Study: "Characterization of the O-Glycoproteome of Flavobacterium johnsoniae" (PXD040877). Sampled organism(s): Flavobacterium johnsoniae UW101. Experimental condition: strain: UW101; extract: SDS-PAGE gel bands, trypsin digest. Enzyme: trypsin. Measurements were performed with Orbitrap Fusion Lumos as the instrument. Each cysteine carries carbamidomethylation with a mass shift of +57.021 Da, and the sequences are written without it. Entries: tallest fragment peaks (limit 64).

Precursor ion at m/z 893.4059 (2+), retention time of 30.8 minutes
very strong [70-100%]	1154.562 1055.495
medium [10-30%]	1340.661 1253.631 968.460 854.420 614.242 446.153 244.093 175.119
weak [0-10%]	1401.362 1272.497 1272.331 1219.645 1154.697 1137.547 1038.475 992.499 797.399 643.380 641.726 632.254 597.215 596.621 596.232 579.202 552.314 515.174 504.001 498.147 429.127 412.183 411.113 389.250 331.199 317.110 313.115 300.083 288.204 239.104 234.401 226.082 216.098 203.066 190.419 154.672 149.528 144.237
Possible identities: {"SDNESVVSNGNMYTIR": 0.99}
Molecular formula: C72H116N22O29S
Error: -1.5 ppm
Explained intensity: 75%
Cleavages seen: 13 of 15
Protein's organism: Flavobacterium johnsoniae
Observed mass: 1784.797 Da
Residues whose order the peaks leave open: S1-D2, N11-M12
Explained peaks: 1055.495 [y9] | 1154.562 [y10] | 1340.661 [y12] | 244.093 [internal NE] | 968.460 [y8] | 1253.631 [y11] | 854.420 [y7] | 614.242 [b6-H2O] | 175.119 [y1] | 446.153 [b4] | 515.174 [b5-H2O] | 317.110 [b3] | 1038.475 [y9-NH3] | 203.066 [b2] | 552.314 [y4] | 226.082 [internal NE-H2O] | 288.204 [y2] | 389.250 [y3] | 632.254 [b6] | 429.127 [b4-NH3] | 797.399 [y6] | 300.083 [b3-NH3] | 216.098 [internal NE-CO]